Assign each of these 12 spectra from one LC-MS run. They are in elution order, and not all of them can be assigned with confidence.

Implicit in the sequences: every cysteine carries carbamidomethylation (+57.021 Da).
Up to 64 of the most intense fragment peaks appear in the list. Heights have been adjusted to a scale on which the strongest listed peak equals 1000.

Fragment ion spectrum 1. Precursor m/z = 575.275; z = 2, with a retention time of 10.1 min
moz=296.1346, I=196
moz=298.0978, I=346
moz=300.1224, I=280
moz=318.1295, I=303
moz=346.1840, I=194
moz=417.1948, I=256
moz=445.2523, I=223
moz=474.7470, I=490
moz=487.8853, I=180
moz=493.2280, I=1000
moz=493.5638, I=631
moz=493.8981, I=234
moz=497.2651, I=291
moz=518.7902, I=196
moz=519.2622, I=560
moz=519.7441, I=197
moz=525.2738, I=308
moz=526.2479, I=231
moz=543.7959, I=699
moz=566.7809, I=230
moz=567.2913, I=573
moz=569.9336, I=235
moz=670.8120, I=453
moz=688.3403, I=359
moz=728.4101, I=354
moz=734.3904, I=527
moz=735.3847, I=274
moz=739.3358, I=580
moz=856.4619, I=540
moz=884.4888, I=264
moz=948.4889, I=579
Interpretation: no reliable match
Precursor neutral mass: 1148.535 Da

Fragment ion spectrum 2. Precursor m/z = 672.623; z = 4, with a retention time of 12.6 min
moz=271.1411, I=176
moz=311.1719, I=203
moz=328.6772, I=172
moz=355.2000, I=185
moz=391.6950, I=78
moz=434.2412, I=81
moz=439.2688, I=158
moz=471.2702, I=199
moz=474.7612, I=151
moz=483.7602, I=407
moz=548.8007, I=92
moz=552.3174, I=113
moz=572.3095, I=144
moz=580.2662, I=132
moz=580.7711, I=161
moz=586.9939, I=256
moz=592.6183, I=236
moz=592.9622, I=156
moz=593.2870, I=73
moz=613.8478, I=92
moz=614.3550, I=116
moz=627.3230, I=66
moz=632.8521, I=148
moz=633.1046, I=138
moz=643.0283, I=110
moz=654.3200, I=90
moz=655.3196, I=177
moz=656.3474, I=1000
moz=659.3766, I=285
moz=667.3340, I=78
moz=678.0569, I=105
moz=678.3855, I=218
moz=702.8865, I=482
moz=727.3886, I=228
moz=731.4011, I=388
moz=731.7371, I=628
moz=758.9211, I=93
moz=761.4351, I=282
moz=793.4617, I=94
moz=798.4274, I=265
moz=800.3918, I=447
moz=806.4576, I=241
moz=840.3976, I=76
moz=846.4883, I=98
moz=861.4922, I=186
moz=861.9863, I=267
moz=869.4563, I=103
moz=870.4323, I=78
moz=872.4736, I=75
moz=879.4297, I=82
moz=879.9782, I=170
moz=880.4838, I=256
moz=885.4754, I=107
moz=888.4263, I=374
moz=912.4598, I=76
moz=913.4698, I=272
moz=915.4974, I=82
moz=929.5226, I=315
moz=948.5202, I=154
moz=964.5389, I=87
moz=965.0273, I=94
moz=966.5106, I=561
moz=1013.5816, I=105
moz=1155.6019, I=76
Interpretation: no reliable match
Precursor neutral mass: 2686.463 Da

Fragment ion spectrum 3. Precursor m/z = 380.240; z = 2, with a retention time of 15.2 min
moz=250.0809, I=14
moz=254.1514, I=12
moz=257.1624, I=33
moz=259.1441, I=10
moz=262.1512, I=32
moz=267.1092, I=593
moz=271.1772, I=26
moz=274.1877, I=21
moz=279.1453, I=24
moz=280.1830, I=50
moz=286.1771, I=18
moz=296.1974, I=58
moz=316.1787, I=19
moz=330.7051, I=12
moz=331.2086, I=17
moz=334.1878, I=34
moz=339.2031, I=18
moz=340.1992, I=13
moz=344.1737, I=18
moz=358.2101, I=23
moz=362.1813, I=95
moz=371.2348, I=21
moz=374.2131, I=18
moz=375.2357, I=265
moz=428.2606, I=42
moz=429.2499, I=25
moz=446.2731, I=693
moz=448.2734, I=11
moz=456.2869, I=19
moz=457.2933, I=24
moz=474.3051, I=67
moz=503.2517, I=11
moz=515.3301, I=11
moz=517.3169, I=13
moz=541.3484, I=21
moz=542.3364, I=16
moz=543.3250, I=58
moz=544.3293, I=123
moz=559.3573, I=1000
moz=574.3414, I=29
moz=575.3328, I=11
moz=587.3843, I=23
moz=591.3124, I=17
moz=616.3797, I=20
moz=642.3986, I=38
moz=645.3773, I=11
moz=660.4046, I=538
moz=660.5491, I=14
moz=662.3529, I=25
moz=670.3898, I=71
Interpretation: VTIATVR 0.90
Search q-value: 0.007
Species: Myxococcus xanthus
Precursor neutral mass: 758.465 Da
Annotated peaks:
ion	m/z
y(2)-NH3	257.1624
y(5)-H2O²⁺	271.1772
y(2)	274.1877
y(5)²⁺	280.1830
internal TIA	286.1771
b(3)-H2O	296.1974
y(6)²⁺	330.7051
y(3)-NH3	358.2101
precursor-H2O²⁺	371.2348
y(3)	375.2357
y(4)-H2O	428.2606
y(4)-NH3	429.2499
y(4)	446.2731
y(5)-H2O	541.3484
y(5)-NH3	542.3364
y(5)	559.3573
y(6)-H2O	642.3986
y(6)	660.4046

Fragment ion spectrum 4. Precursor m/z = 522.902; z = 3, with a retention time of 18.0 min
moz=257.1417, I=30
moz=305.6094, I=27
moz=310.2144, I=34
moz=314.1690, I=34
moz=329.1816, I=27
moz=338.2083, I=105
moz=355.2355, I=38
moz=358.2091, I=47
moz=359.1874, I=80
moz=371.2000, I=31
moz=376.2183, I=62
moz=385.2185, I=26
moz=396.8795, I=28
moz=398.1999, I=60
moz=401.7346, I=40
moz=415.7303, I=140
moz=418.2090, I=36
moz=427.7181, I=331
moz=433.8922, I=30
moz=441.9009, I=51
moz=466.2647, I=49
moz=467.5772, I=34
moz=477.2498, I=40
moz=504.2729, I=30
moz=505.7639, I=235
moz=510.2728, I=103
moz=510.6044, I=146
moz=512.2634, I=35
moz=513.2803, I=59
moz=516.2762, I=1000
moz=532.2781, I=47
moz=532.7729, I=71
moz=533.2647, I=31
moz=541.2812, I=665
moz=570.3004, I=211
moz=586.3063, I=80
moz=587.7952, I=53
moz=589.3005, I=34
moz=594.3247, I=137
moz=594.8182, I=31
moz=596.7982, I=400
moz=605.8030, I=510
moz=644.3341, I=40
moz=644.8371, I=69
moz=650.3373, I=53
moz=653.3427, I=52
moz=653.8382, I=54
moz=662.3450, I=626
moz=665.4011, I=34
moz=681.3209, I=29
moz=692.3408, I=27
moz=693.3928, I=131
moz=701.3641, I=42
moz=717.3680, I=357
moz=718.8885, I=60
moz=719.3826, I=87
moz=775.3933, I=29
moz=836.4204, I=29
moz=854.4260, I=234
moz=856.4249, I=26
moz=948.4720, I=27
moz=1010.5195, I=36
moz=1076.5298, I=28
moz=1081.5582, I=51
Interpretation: no confident match
Precursor neutral mass: 1565.684 Da
Part of the spectrum fits: QLLEAGVHFGHQTK [z=3] - b(3) 355.2355, y(3) 376.2183, y(4) 513.2803, y(5) 570.3004, y(6) 717.3680, y(7) 854.4260, y(9) 1010.5195, y(10) 1081.5582

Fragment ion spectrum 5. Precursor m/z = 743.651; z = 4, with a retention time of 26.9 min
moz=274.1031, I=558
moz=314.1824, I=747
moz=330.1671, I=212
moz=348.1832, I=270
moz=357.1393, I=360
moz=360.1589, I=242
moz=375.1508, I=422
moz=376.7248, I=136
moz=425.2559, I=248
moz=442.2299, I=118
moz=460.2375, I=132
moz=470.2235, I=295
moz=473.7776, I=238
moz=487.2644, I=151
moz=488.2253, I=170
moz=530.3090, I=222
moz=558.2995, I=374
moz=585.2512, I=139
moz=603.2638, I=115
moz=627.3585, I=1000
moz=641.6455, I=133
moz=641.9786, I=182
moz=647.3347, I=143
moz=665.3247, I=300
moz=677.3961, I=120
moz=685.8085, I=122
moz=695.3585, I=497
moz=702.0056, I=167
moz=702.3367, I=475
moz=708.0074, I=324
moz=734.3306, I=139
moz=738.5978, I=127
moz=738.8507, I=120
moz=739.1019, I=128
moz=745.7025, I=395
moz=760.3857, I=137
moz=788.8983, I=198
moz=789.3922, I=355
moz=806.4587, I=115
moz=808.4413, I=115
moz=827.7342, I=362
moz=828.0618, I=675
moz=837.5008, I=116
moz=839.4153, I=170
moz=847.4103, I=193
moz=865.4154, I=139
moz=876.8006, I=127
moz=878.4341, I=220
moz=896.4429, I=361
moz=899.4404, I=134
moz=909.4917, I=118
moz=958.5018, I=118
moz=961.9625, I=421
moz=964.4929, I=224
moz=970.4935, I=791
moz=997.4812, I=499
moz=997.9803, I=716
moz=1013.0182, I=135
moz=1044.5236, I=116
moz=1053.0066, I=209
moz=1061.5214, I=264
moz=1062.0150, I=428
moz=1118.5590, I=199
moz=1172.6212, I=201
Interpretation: no confident match
Precursor neutral mass: 2970.575 Da
Part of the spectrum fits: SGETLDMLQAMNTGHDGSLTTLHANTPR [z=4] - b(3) 274.1031, b(4) 375.1508, y(4) 487.2644, y(5) 558.2995, b(6) 603.2638, y(6) 695.3585, y(7) 808.4413, y(8) 909.4917

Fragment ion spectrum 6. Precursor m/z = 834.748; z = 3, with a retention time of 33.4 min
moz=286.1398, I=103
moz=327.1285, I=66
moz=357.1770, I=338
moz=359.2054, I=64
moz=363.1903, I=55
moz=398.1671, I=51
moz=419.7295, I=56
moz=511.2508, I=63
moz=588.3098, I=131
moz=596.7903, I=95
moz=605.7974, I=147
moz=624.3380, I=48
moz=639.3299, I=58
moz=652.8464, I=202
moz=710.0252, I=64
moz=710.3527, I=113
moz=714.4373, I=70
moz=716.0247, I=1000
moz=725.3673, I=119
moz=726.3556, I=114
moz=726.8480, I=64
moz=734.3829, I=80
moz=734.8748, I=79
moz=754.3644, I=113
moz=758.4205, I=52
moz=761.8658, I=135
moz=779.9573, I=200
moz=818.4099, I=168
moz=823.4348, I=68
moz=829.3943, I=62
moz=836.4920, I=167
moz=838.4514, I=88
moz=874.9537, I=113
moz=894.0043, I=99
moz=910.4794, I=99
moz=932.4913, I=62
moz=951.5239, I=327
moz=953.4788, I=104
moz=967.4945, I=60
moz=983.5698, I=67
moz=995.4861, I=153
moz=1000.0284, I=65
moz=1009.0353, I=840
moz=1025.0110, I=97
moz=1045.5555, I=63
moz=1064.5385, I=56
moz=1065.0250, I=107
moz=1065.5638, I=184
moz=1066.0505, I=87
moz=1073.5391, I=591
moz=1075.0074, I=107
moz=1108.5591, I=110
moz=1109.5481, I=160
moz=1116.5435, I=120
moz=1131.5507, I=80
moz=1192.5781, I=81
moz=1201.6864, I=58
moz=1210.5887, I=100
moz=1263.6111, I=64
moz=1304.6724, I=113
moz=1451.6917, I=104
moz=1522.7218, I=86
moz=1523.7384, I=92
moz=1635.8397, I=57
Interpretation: no confident match
Precursor neutral mass: 2501.222 Da
Part of the spectrum fits: AGLDPNNALLASTFYDLHTQSPR [z=3] - b(4) 357.1770, y(3) 359.2054, y(5) 588.3098, y(6) 725.3673, y(7) 838.4514, y(8) 953.4788, y(9) 1116.5435, y(10) 1263.6111, y(12) 1451.6917, y(13) 1522.7218

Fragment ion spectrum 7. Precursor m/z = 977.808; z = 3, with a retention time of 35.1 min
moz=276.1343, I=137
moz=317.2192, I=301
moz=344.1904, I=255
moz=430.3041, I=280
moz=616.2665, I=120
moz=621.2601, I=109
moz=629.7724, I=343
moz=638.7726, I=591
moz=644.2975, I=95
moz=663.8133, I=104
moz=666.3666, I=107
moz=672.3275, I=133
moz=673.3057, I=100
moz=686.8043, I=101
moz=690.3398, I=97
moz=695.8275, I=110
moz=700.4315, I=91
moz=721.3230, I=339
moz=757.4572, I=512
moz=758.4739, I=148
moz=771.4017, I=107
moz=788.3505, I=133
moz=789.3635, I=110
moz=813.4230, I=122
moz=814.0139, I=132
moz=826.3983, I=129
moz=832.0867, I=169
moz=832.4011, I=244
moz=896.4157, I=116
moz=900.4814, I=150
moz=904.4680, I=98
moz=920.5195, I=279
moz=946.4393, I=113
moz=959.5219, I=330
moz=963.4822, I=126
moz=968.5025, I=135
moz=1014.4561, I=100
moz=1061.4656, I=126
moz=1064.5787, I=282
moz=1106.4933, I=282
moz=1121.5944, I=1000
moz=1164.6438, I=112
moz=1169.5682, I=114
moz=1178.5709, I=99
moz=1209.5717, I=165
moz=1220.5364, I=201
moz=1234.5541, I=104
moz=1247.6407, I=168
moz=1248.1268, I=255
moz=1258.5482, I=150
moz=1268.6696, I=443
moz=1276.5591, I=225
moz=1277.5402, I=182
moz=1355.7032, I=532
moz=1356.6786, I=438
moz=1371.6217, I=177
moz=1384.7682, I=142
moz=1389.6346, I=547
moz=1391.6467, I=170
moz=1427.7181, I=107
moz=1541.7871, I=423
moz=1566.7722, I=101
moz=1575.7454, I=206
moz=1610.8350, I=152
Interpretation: none found
Precursor neutral mass: 2930.402 Da

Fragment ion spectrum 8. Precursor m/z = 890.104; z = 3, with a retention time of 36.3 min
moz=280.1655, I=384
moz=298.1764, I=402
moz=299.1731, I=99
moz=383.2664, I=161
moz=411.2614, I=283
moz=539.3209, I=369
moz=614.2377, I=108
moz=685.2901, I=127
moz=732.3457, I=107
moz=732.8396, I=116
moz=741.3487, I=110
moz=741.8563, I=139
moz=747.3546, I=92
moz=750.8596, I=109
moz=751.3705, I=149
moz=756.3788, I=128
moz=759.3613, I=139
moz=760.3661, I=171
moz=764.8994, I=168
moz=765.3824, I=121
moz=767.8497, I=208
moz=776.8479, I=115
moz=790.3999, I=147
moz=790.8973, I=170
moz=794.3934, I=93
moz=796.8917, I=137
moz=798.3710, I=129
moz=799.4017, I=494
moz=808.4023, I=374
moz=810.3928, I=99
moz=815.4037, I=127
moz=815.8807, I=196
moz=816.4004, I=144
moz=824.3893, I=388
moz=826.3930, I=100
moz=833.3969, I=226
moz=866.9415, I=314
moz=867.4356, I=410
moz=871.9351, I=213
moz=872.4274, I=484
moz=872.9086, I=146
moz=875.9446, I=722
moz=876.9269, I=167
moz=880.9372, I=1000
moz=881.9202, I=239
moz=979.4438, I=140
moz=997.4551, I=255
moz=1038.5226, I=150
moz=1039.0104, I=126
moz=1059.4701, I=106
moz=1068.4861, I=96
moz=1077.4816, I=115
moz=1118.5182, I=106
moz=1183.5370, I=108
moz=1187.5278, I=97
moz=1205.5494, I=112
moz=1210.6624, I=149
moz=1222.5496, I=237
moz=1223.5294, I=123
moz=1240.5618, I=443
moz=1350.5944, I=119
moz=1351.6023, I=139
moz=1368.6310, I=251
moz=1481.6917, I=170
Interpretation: unidentified
Precursor neutral mass: 2667.290 Da

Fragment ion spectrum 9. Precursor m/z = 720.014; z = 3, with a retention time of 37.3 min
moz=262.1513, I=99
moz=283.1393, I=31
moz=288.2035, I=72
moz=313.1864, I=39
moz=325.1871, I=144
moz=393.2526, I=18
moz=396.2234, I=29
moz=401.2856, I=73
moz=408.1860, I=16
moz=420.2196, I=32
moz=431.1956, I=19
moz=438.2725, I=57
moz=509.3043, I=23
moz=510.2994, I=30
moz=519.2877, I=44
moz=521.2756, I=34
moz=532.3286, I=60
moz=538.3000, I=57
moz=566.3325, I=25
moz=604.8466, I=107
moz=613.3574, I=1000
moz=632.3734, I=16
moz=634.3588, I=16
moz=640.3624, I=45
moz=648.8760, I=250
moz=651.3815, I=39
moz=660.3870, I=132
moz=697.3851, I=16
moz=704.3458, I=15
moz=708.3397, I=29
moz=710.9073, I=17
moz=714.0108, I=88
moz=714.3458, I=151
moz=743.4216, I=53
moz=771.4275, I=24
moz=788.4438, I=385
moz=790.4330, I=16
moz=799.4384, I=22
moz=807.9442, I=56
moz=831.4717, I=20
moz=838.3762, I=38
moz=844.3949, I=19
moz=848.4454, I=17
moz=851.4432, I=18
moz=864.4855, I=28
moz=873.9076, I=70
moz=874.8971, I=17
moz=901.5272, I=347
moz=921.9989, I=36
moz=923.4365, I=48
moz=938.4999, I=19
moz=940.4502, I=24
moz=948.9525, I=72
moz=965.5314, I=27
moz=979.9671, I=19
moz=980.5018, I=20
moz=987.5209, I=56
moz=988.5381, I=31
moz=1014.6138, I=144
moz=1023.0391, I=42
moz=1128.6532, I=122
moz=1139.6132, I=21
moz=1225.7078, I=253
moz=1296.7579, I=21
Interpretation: unassigned
Precursor neutral mass: 2157.020 Da
Part of the spectrum fits: AAAPNLLQQMLLR [z=2] - y(2) 288.2035, y(3) 401.2856, y(4) 532.3286, b(6) 538.3000, b(7) 651.3815, y(5) 660.3870, y(6) 788.4438, y(7) 901.5272, y(8) 1014.6138, y(9) 1128.6532, y(10) 1225.7078

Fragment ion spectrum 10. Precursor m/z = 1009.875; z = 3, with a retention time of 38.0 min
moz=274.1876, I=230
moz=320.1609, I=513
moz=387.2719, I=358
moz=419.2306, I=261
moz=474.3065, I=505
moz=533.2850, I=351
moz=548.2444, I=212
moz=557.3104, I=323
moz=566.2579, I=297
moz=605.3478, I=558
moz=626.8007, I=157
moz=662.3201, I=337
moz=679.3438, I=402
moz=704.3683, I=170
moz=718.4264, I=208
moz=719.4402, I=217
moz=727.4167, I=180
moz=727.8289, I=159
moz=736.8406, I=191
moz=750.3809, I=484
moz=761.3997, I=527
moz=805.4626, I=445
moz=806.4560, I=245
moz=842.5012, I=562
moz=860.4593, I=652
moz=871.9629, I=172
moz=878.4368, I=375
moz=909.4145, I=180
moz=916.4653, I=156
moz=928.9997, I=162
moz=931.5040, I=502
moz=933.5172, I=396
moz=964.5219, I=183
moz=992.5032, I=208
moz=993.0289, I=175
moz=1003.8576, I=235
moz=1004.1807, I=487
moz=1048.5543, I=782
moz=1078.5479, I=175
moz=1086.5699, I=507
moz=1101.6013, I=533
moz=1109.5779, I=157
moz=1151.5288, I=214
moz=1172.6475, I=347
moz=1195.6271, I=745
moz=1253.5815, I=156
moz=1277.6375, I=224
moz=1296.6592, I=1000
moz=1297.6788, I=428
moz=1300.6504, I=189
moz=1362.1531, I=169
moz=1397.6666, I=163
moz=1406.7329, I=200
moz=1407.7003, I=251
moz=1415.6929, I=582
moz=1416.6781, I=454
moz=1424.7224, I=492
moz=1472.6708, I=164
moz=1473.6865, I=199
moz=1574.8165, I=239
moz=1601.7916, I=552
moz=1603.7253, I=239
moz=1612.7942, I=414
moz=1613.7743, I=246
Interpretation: APVYGFSLTGKPVADAPALAGLAVVEPGGFR 0.90
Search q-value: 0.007
Species: Myxococcus xanthus
Precursor neutral mass: 3026.603 Da
Annotated peaks:
ion	m/z
y(5)	533.2850
y(6)	662.3201
y(15)²⁺	727.4167
y(7)	761.3997
y(8)	860.4593
b(18)²⁺	871.9629
y(9)	931.5040
y(11)	1101.6013
y(12)	1172.6475
b(16)	1574.8165
Likely also present: EIHDAIAQGTDTYGMQTFDQSLMSLVR [z=3] - y(2) 274.1876, y(3) 387.2719, y(4) 474.3065, b(5) 566.2579, y(5) 605.3478, b(6) 679.3438, y(6) 718.4264, b(7) 750.3809, y(7) 805.4626, b(8) 878.4368, y(8) 933.5172, y(9) 1048.5543, y(11) 1296.6592, y(12) 1424.7224, b(14) 1472.6708, y(14) 1612.7942

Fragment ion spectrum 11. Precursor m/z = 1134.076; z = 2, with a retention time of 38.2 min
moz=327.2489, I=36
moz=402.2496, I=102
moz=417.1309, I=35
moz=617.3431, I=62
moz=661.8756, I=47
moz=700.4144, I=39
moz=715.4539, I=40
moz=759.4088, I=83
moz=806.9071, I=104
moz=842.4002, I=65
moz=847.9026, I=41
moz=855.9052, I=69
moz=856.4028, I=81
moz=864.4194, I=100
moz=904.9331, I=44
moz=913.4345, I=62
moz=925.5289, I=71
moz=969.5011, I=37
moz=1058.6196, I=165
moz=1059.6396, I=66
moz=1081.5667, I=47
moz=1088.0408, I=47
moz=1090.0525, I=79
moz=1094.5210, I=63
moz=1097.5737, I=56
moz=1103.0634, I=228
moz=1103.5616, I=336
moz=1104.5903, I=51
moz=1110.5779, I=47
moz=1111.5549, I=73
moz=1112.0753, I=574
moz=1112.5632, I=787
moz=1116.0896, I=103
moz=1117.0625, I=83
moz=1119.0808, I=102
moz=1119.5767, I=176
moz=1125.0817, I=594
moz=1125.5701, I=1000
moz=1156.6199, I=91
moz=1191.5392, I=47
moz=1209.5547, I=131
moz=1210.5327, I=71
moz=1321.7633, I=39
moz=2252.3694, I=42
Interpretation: no confident match
Precursor neutral mass: 2266.137 Da

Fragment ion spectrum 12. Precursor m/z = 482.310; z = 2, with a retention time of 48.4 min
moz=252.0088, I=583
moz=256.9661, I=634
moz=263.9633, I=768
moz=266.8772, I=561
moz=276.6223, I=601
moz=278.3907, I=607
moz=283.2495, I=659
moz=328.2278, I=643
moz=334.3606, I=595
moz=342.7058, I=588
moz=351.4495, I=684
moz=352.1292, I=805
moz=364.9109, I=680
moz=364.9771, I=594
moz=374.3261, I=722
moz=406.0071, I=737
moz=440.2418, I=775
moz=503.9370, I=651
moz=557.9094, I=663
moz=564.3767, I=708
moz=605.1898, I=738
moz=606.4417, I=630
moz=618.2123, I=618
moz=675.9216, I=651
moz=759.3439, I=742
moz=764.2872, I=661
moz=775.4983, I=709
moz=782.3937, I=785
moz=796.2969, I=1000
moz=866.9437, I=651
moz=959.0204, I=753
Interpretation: unidentified
Precursor neutral mass: 962.605 Da

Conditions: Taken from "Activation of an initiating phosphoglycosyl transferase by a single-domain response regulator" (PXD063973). Sample: Myxococcus xanthus DK 1622. Experimental condition: strain: DK1622 background; material: cells. Digestion enzyme: trypsin. Run on Orbitrap Exploris 480, fragmented with HCD.